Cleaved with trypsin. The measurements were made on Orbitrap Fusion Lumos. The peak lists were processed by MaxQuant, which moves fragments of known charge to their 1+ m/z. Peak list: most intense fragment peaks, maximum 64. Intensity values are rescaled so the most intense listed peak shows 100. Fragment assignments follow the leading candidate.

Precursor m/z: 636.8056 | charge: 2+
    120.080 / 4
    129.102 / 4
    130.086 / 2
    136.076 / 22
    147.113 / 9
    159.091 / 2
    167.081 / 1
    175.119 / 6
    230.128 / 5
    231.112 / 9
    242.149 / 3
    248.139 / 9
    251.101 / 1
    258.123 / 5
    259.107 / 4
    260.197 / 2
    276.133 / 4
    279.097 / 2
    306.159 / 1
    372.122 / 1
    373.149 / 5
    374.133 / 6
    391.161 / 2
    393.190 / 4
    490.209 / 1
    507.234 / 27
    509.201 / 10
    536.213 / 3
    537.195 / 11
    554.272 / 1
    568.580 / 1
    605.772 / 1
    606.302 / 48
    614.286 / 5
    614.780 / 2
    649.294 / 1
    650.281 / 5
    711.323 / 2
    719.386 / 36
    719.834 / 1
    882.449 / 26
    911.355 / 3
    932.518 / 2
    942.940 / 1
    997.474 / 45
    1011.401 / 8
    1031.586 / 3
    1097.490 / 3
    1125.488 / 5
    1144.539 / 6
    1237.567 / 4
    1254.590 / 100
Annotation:
  175.119 y1
  306.159 y2
  393.190 y3
  507.234 y4
  606.302 y5
  719.386 y6
  882.449 y7
  997.474 y8
  1144.539 y9
  276.133 b2
  391.161 b3
  490.209 y4-NH3
  258.123 b2-H2O
  259.107 b2-NH3
  373.149 b3-H2O
  374.133 b3-NH3
  536.213 b4-H2O
  537.195 b4-NH3
  649.294 b5-H2O
  650.281 b5-NH3
  248.139 a2
  251.101 internal DY-CO
  279.097 internal DY
  120.080 immonium F
  136.076 immonium Y
Candidate peptides: {"QFDYLVNSMR": 0.99}
Modifications: none
Calculated monoisotopic mass: 1271.5969 Da
Precursor error: -0.2 ppm
Bond coverage: 9 of 9
Observed mass: 1271.597 Da
Residues the ladder does not order: none